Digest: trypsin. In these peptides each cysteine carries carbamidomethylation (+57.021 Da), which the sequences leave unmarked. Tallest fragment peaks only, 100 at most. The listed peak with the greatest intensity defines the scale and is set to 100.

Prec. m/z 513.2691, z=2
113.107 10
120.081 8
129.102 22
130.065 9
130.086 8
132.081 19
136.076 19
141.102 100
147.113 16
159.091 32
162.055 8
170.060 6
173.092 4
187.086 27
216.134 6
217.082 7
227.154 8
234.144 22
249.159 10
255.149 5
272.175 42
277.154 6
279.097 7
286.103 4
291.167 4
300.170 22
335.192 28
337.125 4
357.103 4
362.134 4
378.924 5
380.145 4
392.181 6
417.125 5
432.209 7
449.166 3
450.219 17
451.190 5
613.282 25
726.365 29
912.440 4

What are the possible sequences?
LWIYDTSK
Confidence: 0.99

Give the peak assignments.
129.102 y1-H2O
130.086 y1-NH3
136.076 Imm-Y
147.113 y1
159.091 Imm-W
216.134 y2-H2O
217.082 internal-DT
234.144 y2
249.159 internal-IY-CO
272.175 a2
277.154 internal-IY
279.097 internal-YD
300.170 b2
335.192 y3
362.134 internal-YDT-H2O
380.145 internal-YDT
392.181 internal-IYD
432.209 y4-H2O
450.219 y4
613.282 y5
726.365 y6
912.440 y7

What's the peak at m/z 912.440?
The peak at m/z 912.440 is y7: the last 7 residues (WIYDTSK), charge 1+.

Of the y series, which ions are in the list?
y1, y2, y3, y4, y5, y6 and y7.

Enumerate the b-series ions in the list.
b2.